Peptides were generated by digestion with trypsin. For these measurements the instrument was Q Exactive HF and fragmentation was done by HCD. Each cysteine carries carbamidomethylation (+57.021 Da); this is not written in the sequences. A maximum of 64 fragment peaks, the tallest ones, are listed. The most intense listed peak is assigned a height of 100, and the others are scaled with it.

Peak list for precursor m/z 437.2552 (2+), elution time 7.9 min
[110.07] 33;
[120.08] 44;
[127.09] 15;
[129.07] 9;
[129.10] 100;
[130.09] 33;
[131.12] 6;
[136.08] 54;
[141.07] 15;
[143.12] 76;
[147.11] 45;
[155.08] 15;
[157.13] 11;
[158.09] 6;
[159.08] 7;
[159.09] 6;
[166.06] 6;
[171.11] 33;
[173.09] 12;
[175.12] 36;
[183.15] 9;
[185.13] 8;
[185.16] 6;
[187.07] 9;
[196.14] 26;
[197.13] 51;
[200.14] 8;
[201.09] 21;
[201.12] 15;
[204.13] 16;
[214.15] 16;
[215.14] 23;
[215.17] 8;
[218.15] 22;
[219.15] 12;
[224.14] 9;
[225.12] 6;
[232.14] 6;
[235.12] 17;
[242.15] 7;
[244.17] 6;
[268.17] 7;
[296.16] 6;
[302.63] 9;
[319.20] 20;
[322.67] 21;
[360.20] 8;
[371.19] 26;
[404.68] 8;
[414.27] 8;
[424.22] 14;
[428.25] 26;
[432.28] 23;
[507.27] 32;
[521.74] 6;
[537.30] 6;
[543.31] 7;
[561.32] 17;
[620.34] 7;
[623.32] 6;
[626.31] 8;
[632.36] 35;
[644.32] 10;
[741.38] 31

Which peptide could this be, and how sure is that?
QLAELTAK (prob. 0.99)

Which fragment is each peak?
{"129.10": "y1-H2O", "130.09": "y1-NH3", "147.11": "y1", "200.14": "y2-H2O", "201.12": "y2-NH3", "214.15": "a2", "218.15": "y2", "224.14": "b2-H2O", "225.12": "b2-NH3", "242.15": "b2", "296.16": "b3-NH3", "319.20": "y3", "414.27": "y4-H2O", "424.22": "b4-H2O", "428.25": "prec-H2O(2+)", "432.28": "y4", "537.30": "b5-H2O", "543.31": "y5-H2O", "561.32": "y5", "632.36": "y6"}